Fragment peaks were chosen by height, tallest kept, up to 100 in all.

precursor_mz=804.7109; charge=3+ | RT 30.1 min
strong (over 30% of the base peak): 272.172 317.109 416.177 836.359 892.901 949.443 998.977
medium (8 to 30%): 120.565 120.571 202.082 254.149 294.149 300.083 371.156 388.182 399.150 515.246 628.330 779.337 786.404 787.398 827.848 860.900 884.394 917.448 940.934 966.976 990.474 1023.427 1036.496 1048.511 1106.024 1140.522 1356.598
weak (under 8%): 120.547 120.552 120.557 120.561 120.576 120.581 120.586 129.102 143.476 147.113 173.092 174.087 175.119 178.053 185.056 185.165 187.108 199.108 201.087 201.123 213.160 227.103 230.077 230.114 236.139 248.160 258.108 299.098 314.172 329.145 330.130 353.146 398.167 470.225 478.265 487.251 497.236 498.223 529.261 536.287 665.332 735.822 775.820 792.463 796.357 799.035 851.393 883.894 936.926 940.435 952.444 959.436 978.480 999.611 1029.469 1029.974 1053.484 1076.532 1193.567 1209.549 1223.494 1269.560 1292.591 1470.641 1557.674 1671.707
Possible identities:
- SNDVVILNSNSESTTGEENKM[Oxidation]K [almost certain]
Mods: oxidation on M21
Chemical formula: C96H162N28O42S
Precursor mass error: -0.6 ppm
Intensity explained: 73%
Taxon: Caenorhabditis elegans
Termini: one end was not made by the enzyme
Order not shown by the fragments: S1-N2, G16-E17, N19-K20
Explained peaks:
129.102 → y1-H2O
147.113 → y1
174.087 → a2
185.056 → b2-NH3
185.165 → internal VI-CO
202.082 → b2
213.160 → internal VI
230.077 → internal ND
294.149 → y2
299.098 → b3-H2O
300.083 → b3-NH3
314.172 → internal DVV
317.109 → b3
329.145 → internal NDV
388.182 → a4
398.167 → b4-H2O
399.150 → b4-NH3
416.177 → b4
487.251 → a5
497.236 → b5-H2O
498.223 → b5-NH3
515.246 → b5
536.287 → y4
628.330 → b6
665.332 → y5
735.822 → y13²⁺
779.337 → y14²⁺
787.398 → y7-CH4SO
799.035 → precursor-NH3³⁺
827.848 → y15-NH3²⁺
836.359 → y15²⁺
851.393 → y7
860.900 → y16-CH4SO²⁺
883.894 → y16-H2O²⁺
884.394 → y16-NH3²⁺
892.901 → y16²⁺
917.448 → y17-CH4SO²⁺
940.435 → y17-H2O²⁺
940.934 → y17-NH3²⁺
949.443 → y17²⁺
952.444 → y8
966.976 → y18-CH4SO²⁺
998.977 → y18²⁺
1048.511 → y19²⁺
1053.484 → y9
1106.024 → y20²⁺
1140.522 → y10
1269.560 → y11
1292.591 → y12-CH4SO
1356.598 → y12
1470.641 → y13
1557.674 → y14
1671.707 → y15

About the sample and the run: The sample was prepared from Caenorhabditis elegans. Experimental condition: treatment: BS3 cross-linking; dose: 0.5 mM BS3; extract: in-gel trypsin digest of cross-linked bands. Cleavage enzyme: trypsin. Run on Orbitrap Ascend.